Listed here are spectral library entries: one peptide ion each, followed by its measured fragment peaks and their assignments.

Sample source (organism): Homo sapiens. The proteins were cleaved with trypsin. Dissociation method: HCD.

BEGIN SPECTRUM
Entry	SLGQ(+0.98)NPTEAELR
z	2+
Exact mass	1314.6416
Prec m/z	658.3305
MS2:
110.072 | 0.090
120.081 | 0.292
129.103 | 0.188
136.076 | 0.036
147.113 | 0.046
157.097 | 0.019
159.077 | 0.038 [GQ(+0.98)-CO internal]
159.092 | 0.038
173.129 | 0.554 [a(2)]
175.119 | 0.210 [y(1)]
186.124 | 0.020
187.072 | 0.126 [GQ(+0.98) internal]
201.124 | 0.221 [b(2)]
205.098 | 0.044
209.780 | 0.122
244.093 | 0.021 [Q(+0.98)N internal]
258.146 | 0.121 [b(3)]
262.119 | 0.071
288.204 | 0.116 [y(2)]
290.146 | 0.039
300.156 | 0.036 [LGQ(+0.98) internal]
301.114 | 0.108 [GQ(+0.98)N internal]
310.141 | 0.022
333.192 | 0.096
359.192 | 0.020 [a(4)]
361.188 | 0.033
365.157 | 0.152
387.188 | 0.051 [b(4)]
389.213 | 0.034
390.214 | 0.048
393.152 | 0.152
408.216 | 0.146 [y(7)++]
417.245 | 0.038 [y(3)]
424.219 | 0.043
448.215 | 0.021
456.210 | 0.041
488.283 | 0.130 [y(4)]
502.298 | 0.039
528.221 | 0.071
556.214 | 0.051
568.274 | 0.067
617.326 | 0.084 [y(5)]
630.358 | 0.050
649.304 | 0.037
655.304 | 0.053
685.258 | 0.051
712.327 | 0.131
718.373 | 0.108 [y(6)]
759.398 | 0.137
778.390 | 0.019
797.415 | 0.055 [y(7)-H2O]
799.358 | 0.354
813.315 | 0.049
815.426 | 1.000 [y(7)]
898.425 | 0.062
912.441 | 0.047 [y(8)-NH3]
922.464 | 0.183
929.470 | 0.358 [y(8)]
946.482 | 0.057
955.448 | 0.107
1012.469 | 0.211
1058.511 | 0.066 [y(9)]
1115.534 | 0.492 [y(10)]
1159.539 | 0.046
END SPECTRUM
P(correct): 0.99

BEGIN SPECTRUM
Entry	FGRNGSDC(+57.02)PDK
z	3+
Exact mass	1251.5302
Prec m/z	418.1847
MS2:
103.055 | 0.065
105.066 | 0.068
110.072 | 0.130
120.081 | 1.000 [imm F]
127.087 | 0.054
129.102 | 0.150 [y(1)-H2O]
130.087 | 0.107 [y(1)-NH3]
133.043 | 0.106 [imm C(cam)]
145.098 | 0.033
147.113 | 0.149 [y(1)]
155.082 | 0.047
162.092 | 0.039
175.119 | 0.054
180.100 | 0.029 [y(3)++]
181.061 | 0.048
199.072 | 0.034
203.139 | 0.050
209.093 | 0.030
210.978 | 0.038
210.991 | 0.030
213.087 | 0.070 [PD internal]
213.124 | 0.032
216.098 | 0.421
226.119 | 0.050
244.129 | 0.062 [y(2)-H2O]
262.140 | 0.099 [y(2)]
288.649 | 0.028
296.154 | 0.049
312.647 | 0.034
329.182 | 0.045
331.210 | 0.056
341.183 | 0.038 [y(3)-H2O]
359.193 | 0.326 [y(3)]
367.666 | 0.040 [b(7)++]
370.196 | 0.051
373.118 | 0.030 [DC(+57.02)P internal]
376.179 | 0.033
385.196 | 0.031 [GRNG internal]
402.221 | 0.042
422.171 | 0.046
472.229 | 0.033
475.242 | 0.029 [b(4)]
496.264 | 0.044
501.214 | 0.030 [y(4)-H2O]
502.198 | 0.042 [y(4)-NH3]
519.224 | 0.169 [y(4)]
532.263 | 0.032 [b(5)]
535.258 | 0.048
544.234 | 0.066 [y(10)-H2O++]
553.238 | 0.467 [y(10)++]
587.253 | 0.227
619.296 | 0.041 [b(6)]
634.250 | 0.070 [y(5)]
642.334 | 0.034
646.288 | 0.039
656.274 | 0.032
663.313 | 0.028
680.373 | 0.033
716.310 | 0.033 [b(7)-H2O]
717.296 | 0.031 [b(7)-NH3]
734.323 | 0.144 [b(7)]
739.384 | 0.036
747.283 | 0.107
959.366 | 0.077
END SPECTRUM
P(correct): 0.99

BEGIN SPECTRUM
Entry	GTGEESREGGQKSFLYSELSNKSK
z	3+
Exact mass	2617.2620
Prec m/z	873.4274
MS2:
102.846 | 0.085
113.071 | 0.081
129.102 | 1.000 [y(1)-H2O]
131.081 | 0.090 [a(2)]
136.075 | 0.145 [imm Y]
147.113 | 0.071 [y(1)]
159.076 | 0.141 [b(2)]
187.071 | 0.084 [GE internal]
189.343 | 0.057
198.086 | 0.096 [b(3)-H2O]
224.416 | 0.059
226.118 | 0.065
233.163 | 0.073
234.144 | 0.320 [y(2)]
240.135 | 0.068
243.143 | 0.064 [NK internal]
272.170 | 0.087
313.148 | 0.058
330.176 | 0.075 [SNK internal]
345.134 | 0.054 [b(4)]
348.189 | 0.075 [SFL internal]
362.237 | 0.126 [y(3)]
563.313 | 0.260 [y(5)]
586.504 | 0.059
608.777 | 0.086 [b(12)++]
634.282 | 0.283
643.293 | 0.289 [b(13)-H2O++]
652.297 | 0.433 [b(13)++]
676.396 | 0.224 [y(6)]
703.324 | 0.109
716.823 | 0.251 [b(14)-H2O++]
725.824 | 0.108 [b(14)++]
768.875 | 0.141
782.368 | 0.106 [b(15)++]
822.401 | 0.072
846.354 | 0.123 [b(8)]
855.403 | 0.108 [b(16)-NH3++]
861.747 | 0.096
863.897 | 0.123 [b(16)++]
867.416 | 0.266 [p-H2O+++]
867.755 | 0.518 [p-NH3+++]
892.467 | 0.478 [y(8)]
903.361 | 0.092 [b(9)]
909.436 | 0.073
930.394 | 0.070
960.390 | 0.117 [b(10)]
961.407 | 0.070
971.517 | 0.068
1038.485 | 0.080 [y(9)-NH3]
1055.535 | 0.921 [y(9)]
1071.453 | 0.078 [b(11)-NH3]
1073.024 | 0.075 [y(19)++]
1088.463 | 0.658 [b(11)]
1089.444 | 0.240
1105.466 | 0.246
1129.026 | 0.104 [b(21)++]
1168.602 | 0.291 [y(10)]
1193.061 | 0.123 [b(22)++]
1216.560 | 0.128 [b(12)]
1315.672 | 0.103 [y(11)]
1316.660 | 0.225
1402.702 | 0.325 [y(12)]
2201.138 | 0.077
END SPECTRUM
P(correct): 0.99